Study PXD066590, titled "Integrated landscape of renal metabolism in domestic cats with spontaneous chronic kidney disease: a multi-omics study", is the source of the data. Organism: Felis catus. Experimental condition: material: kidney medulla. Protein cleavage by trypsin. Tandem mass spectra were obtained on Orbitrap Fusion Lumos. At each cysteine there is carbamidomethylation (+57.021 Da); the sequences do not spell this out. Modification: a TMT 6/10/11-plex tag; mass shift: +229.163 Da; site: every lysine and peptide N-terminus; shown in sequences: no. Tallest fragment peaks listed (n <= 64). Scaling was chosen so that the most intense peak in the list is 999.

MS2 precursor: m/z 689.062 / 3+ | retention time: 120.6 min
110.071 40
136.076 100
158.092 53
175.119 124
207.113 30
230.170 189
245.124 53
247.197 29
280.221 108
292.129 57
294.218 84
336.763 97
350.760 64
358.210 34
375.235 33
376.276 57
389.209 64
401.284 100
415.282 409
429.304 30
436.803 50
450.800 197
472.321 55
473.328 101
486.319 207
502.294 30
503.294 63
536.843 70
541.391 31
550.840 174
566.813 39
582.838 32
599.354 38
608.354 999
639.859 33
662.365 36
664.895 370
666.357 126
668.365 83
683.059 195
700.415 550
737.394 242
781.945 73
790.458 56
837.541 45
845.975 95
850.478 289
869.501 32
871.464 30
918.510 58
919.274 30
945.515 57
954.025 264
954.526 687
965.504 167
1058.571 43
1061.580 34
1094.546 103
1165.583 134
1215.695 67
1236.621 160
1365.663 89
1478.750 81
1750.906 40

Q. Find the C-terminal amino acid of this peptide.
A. R, that is, arginine.

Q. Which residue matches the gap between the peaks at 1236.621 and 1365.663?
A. The step is 129.042; glutamate (E) has residue mass 129.043 and matches it.

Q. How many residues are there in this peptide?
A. Number of residues: 14.

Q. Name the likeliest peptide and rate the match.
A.
  KLEAAEDIAYQLSR [99%]

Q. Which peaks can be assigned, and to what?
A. {"Y immonium": 136.076, "y1-NH3": 158.092, "y1": 175.119, "tag ion": 230.170, "y2-NH3": 245.124, "internal YQ": 292.129, "b1++": 294.218, "b2++": 350.760, "y3-NH3": 358.210, "y3": 375.235, "b3++": 415.282, "b4++": 450.800, "b5++": 486.319, "y4": 503.294, "b6++": 550.840, "b7++": 608.354, "b8++": 664.895, "y5": 666.357, "parent-H2O+++": 683.059, "b9++": 700.415, "y6": 737.394, "b10++": 781.945, "b11++": 845.975, "y7": 850.478, "y8": 965.504, "y9": 1094.546, "y10": 1165.583, "b7": 1215.695, "y11": 1236.621, "y12": 1365.663, "y13": 1478.750}

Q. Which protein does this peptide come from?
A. Prohibitin (PHB, A8WA76), residues 240 to 253.

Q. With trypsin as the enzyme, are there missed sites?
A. 1 altogether: after K1.

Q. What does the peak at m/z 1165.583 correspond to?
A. m/z 1165.583 = y10; the last 10 residues (AEDIAYQLSR), charge 1+.

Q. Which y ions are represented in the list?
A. y1, y3, y4, y5, y6, y7, y8, y9, y10, y11, y12 and y13.